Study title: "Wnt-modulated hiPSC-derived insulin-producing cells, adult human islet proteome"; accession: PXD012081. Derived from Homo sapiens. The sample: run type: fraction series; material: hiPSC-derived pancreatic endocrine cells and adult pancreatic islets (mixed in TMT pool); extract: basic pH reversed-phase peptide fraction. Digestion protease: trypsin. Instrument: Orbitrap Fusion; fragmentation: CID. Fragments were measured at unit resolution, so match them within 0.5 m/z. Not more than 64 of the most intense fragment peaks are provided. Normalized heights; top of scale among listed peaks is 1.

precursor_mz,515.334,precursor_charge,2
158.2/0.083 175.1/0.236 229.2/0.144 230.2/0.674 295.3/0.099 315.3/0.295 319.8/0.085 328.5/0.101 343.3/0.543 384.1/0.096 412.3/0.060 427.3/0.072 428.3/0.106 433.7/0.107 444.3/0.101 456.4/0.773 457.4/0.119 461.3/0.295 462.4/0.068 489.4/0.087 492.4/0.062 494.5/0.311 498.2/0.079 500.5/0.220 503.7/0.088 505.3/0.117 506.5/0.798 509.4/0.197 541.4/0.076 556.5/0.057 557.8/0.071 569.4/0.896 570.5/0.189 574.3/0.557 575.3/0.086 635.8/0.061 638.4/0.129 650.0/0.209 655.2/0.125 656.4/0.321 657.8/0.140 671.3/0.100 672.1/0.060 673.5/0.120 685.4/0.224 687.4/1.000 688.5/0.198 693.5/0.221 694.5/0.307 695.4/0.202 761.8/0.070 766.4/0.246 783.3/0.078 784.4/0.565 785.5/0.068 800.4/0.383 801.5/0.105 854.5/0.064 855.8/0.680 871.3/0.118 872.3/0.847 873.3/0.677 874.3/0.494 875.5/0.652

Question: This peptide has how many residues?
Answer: 7 residues in total.

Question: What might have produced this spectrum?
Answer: (tmt)-LLISQAR [95%]; alternatively (tmt)-ILLSQAR [5%]

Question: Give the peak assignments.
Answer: 175.1 (y1+), 315.3 (a1+), 343.3 (b1+), 428.3 (a2+), 456.4 (b2+), 457.4 (b2+ M+1), 461.3 (y4+), 462.4 (y4+ M+1), 506.5 (p-H2O++), 541.4 (a3+), 556.5 (y5-H2O+), 569.4 (b3+), 570.5 (b3+ M+1), 574.3 (y5+), 575.3 (y5+ M+1), 638.4 (b4-H2O+), 656.4 (b4+), 687.4 (y6+), 688.5 (y6+ M+1), 766.4 (b5-H2O+), 784.4 (b5+), 785.5 (b5+ M+1)